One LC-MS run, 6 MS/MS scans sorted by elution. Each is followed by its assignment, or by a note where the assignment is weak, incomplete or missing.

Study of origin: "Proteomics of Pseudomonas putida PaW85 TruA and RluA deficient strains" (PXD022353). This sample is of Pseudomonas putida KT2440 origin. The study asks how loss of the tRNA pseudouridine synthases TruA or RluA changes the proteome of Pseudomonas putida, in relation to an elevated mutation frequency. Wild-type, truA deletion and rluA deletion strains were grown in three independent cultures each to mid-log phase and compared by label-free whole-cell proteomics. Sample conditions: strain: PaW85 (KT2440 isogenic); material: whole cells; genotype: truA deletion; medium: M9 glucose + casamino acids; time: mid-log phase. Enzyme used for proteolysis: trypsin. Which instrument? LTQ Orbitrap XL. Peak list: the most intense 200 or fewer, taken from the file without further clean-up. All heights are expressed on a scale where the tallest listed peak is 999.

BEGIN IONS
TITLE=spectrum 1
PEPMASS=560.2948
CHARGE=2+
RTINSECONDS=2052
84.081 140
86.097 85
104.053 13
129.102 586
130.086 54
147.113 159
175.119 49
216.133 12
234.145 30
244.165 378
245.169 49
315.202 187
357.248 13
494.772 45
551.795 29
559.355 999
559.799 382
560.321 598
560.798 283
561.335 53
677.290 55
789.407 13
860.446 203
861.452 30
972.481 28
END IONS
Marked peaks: 147.113 [y(1)], 244.165 [y(2)], 216.133 [b(2)], 315.202 [b(3)], 129.102 [y(1)-H2O], 130.086 [y(1)-NH3], 84.081 [imm K-NH3], 245.169 [y(2) isotope]
Top candidate: SKVQTTC(cam)APK (prob. 80%)

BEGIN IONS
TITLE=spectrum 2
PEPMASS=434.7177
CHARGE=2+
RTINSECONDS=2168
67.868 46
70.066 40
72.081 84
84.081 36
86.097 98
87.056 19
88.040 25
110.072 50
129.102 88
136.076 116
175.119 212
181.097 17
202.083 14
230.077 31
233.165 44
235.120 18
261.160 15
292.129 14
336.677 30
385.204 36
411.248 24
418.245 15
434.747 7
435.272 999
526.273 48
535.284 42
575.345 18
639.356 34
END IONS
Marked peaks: 175.119 [y(1)], 411.248 [y(3)], 526.273 [y(4)], 639.356 [y(5)], 230.077 [b(2)], 87.056 [a(1)], 202.083 [a(2)], 72.081 [imm V], 86.097 [imm L/I], 88.040 [imm D], 110.072 [imm H]
Top candidate: NDLDVHR (prob. 80%)

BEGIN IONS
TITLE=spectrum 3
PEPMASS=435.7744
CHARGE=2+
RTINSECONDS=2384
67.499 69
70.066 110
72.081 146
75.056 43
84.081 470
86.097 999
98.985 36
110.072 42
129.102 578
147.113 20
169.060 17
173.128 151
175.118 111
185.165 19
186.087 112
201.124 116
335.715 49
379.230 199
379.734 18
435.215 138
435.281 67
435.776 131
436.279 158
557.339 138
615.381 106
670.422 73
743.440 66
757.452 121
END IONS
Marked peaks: 147.113 [y(1)], 557.339 [y(5)], 670.422 [y(6)], 335.715 [y(6)++], 757.452 [y(7)], 379.230 [y(7)++], 201.124 [b(2)], 129.102 [y(1)-H2O], 173.128 [a(2)], 435.776 [parent++], 70.066 [imm P], 84.081 [imm K-NH3], 86.097 [imm L/I], 379.734 [y(7)++ isotope]
Top candidate: ISLGKQPK (prob. 80%)

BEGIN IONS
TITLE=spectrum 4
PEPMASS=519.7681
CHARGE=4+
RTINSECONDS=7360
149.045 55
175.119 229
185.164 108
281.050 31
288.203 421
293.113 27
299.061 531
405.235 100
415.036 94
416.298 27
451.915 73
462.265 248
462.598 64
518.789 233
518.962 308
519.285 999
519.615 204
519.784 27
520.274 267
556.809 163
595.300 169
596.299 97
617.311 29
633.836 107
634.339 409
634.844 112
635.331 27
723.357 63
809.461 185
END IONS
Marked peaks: nothing assigned
Top candidate: no peptide assigned

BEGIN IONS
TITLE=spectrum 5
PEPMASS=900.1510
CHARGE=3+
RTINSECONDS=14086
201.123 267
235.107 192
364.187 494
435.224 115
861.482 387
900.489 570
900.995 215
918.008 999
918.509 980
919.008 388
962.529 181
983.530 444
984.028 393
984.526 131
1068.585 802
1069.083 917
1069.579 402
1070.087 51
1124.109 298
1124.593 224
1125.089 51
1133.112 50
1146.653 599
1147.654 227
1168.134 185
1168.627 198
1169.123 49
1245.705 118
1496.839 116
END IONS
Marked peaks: 861.482 [y(7)], 962.529 [y(8)], 1146.653 [y(10)], 1245.705 [y(11)], 918.008 [y(17)++], 983.530 [y(18)++], 1068.585 [y(20)++], 1168.134 [y(22)++], 201.123 [b(2)], 364.187 [b(3)], 435.224 [b(4)], 1124.109 [y(21)-NH3++], 235.107 [internal YA], 918.509 [y(17)++ isotope], 919.008 [y(17)++ 2nd isotope], 984.028 [y(18)++ isotope], 984.526 [y(18)++ 2nd isotope], 1069.083 [y(20)++ isotope], 1069.579 [y(20)++ 2nd isotope], 1070.087 [y(20)++ 3rd isotope], 1147.654 [y(10) isotope], 1168.627 [y(22)++ isotope], 1169.123 [y(22)++ 2nd isotope]
Top candidate: SIYAQGLMPAAVNHVALTPLSFIER (prob. 90%)
PTMs: none
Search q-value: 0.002
Protein: AMP-binding domain protein (PP_3553, Q88H12)
Residues: 2-26
Order not fixed by the main ion series: S1-I2, G6-L7, P9-H14, A16-L17, P19-R25

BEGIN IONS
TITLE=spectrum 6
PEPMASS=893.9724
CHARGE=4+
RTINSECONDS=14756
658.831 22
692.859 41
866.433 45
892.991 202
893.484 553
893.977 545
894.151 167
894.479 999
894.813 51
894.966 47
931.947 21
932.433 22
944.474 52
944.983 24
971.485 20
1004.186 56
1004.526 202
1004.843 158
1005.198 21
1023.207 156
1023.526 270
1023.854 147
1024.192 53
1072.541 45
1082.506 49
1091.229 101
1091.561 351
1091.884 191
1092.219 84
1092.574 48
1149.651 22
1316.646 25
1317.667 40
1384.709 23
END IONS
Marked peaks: nothing assigned
Top candidate: unknown